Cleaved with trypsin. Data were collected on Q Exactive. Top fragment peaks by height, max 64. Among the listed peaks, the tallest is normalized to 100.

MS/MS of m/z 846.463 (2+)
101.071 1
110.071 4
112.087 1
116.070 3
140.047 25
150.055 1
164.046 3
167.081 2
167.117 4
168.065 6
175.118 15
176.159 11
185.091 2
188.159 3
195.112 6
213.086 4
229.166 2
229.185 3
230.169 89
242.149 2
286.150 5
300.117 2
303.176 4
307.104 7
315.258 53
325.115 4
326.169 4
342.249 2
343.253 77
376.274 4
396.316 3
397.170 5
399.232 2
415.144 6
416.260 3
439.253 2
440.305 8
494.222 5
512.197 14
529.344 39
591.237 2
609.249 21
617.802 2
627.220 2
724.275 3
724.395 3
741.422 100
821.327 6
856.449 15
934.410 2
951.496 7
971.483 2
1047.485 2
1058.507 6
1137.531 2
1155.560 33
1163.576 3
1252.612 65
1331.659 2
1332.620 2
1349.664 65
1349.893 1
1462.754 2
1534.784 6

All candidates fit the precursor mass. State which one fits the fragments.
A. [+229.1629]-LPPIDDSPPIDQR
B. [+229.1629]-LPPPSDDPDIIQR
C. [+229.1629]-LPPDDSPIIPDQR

(B)

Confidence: 0.99
Marked peaks:
- 101.071: immonium Q
- 112.087: immonium R-NH3
- 167.081: PS-H2O internal
- 167.117: PP-CO internal
- 175.118: y1
- 185.091: PS internal
- 195.112: PP internal
- 213.086: DP internal
- 230.169: tag ion
- 242.149: IQ internal
- 286.150: y2-NH3
- 300.117: PSD internal
- 303.176: y2
- 315.258: a1
- 326.169: PDI internal
- 343.253: b1
- 397.170: PPSD internal
- 399.232: y3-NH3
- 415.144: PSDD internal
- 416.260: y3
- 439.253: PDII internal
- 440.305: b2
- 494.222: PPPSD internal
- 512.197: PPSDD internal
- 529.344: y4
- 609.249: PPPSDD internal
- 617.802: y11-H2O++
- 627.220: PSDDPD internal
- 724.395: y6-NH3
- 741.422: y6
- 856.449: y7
- 951.496: b7
- 971.483: y8
- 1058.507: y9
- 1155.560: y10
- 1163.576: b9
- 1252.612: y11
- 1331.659: y12-H2O
- 1349.664: y12